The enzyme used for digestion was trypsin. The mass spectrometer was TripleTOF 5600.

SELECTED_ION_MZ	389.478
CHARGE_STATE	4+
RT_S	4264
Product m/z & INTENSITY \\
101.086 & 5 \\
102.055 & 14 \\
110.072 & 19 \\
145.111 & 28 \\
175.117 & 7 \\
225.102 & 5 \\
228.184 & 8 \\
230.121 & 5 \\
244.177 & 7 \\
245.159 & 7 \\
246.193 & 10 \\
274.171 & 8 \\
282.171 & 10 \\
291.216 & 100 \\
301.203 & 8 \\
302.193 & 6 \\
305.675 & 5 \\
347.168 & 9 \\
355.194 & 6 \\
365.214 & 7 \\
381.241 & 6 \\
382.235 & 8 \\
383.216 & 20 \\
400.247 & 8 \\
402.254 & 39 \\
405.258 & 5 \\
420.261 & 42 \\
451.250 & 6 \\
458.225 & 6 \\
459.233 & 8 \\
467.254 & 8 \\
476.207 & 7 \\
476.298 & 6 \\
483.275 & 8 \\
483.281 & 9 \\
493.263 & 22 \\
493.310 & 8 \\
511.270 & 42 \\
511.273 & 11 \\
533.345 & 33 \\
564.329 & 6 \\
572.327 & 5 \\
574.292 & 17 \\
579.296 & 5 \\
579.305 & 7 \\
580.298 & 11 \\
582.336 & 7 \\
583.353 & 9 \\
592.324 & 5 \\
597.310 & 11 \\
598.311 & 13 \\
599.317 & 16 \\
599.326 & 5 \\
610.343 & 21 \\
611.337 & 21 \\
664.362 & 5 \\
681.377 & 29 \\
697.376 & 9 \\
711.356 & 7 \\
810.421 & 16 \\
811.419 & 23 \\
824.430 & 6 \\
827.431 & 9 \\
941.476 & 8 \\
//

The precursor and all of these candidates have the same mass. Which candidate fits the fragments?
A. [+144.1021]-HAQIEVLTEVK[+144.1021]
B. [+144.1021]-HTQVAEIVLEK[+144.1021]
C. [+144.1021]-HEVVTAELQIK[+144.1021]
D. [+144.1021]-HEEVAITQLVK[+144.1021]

B, sequence [+144.1021]-HTQVAEIVLEK[+144.1021].

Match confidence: 99%
Fragment ions:
Imm-E 102.055
Imm-H 110.072
tag ion 145.111
b1 282.171
y1 291.216
b4^2 305.675
b2 383.216
y2-H2O 402.254
y2 420.261
a3 483.281
b3-H2O 493.263
b3 511.273
y3 533.345
b4-H2O 592.324
b4 610.343
b5-NH3 664.362
b5 681.377
b6 810.421